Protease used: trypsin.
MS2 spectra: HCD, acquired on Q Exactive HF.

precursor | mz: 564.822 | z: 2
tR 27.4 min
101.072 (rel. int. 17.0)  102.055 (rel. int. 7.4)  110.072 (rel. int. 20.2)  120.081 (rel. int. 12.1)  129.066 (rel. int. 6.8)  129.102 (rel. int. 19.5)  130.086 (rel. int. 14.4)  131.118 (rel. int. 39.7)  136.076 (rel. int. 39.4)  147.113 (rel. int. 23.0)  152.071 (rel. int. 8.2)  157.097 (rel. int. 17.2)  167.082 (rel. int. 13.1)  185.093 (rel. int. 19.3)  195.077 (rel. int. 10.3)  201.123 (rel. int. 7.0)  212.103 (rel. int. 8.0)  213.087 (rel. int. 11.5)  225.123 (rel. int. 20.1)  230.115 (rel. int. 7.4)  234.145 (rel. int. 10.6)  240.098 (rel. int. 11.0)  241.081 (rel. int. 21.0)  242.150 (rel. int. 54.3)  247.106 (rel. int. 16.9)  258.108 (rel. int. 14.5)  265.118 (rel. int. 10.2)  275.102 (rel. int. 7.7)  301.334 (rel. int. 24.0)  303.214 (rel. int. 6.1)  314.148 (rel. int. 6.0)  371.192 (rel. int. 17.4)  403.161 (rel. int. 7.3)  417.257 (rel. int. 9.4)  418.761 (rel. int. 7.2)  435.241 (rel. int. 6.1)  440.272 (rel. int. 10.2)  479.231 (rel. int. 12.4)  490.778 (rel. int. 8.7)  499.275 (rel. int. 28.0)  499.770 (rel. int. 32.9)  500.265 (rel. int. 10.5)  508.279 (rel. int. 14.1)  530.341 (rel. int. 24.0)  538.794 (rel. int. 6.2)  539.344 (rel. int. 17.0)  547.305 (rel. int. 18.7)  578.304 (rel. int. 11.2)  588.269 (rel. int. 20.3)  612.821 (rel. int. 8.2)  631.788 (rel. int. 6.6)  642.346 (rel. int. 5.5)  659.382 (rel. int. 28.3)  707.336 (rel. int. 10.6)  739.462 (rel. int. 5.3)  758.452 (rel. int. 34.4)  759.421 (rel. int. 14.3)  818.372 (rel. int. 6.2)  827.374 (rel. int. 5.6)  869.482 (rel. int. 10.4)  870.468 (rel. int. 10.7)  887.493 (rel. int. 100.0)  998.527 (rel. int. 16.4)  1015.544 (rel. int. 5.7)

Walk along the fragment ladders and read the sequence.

The uncharged mass of the precursor at m/z 564.822 (2+) is 1127.629 Da.

y series (read from the C-terminus; start 19.018, water plus a proton):
y1 147.113: +128.095 = K
y3 417.257: +270.144 = a gap (could be N + R, in either order)
y4 530.341: +113.084 = L/I
y5 659.382: +129.041 = E
y6 758.452: +99.070 = V
y7 887.493: +129.041 = E
y8 1015.544: +128.051 = Q
Spacing between the final y ion and MH+: 113.09 = L/I

The b ions, taken from the N-terminus, build up from a proton (1.007):
b2 242.150: +241.143 = a gap (could be L/I + Q, in either order)
b3 371.192: +129.042 = E

The steps fix LQEVEL[270.144]K, where a mass stands for residues that they leave open. Read L as L or I.

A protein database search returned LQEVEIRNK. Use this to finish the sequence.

- RN: calculated 270.144, observed 270.144
Its calculated mass is 1127.630 Da, and the precursor gives 1127.629.

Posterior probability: 0.99
Identified fragments: y1 = 147.113, y3 = 417.257, y4 = 530.341, y5 = 659.382, y6 = 758.452, y7 = 887.493, y8 = 1015.544, y8 2+ = 508.279, b2 = 242.150, b3 = 371.192, y1-H2O = 129.102, y1-NH3 = 130.086, y7-H2O = 869.482, y7-NH3 = 870.468, y7-H2O 2+ = 435.241, y8-NH3 = 998.527, y8-H2O 2+ = 499.275, y8-NH3 2+ = 499.770, b2-NH3 = 225.123, int QE-CO = 230.115, int QE-H2O = 240.098, int QE = 258.108, immonium Q = 101.072, immonium E = 102.055